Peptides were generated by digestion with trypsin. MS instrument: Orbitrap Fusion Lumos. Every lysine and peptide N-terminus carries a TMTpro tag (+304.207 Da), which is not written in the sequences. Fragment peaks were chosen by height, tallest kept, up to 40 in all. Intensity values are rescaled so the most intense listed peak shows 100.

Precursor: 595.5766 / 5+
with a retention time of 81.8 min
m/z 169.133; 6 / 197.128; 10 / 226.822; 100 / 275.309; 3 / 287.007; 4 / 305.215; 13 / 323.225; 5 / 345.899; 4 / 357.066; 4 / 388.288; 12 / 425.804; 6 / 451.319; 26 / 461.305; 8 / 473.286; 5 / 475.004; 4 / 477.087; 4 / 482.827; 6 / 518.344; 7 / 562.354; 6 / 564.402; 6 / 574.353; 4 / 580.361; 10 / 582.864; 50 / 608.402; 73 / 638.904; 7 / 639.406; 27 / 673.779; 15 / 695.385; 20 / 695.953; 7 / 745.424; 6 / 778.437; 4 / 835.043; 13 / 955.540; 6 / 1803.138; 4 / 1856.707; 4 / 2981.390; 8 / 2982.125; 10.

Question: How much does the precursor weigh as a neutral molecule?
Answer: With 1.00728 as the proton mass, (m/z − 1.00728) × 5 = 2972.847 Da.

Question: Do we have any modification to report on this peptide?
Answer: The answer is no.

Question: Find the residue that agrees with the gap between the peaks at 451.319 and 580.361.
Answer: Measured gap 129.042 versus residue mass 129.043: a match to glutamate (E).

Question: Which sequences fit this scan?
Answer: KLNAEIIKPVFLDEK (0.99)

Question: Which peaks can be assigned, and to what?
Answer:
169.133	int. PV-CO
197.128	int. PV
305.215	cleaved tag
425.804	b2^2+
451.319	y1
482.827	b3^2+
518.344	b4^2+
562.354	y2-H2O
574.353	b5-NH3^2+
580.361	y2
582.864	b5^2+
608.402	b8^3+
639.406	b6^2+
673.779	b10^3+
695.385	y3
695.953	b7^2+
955.540	y5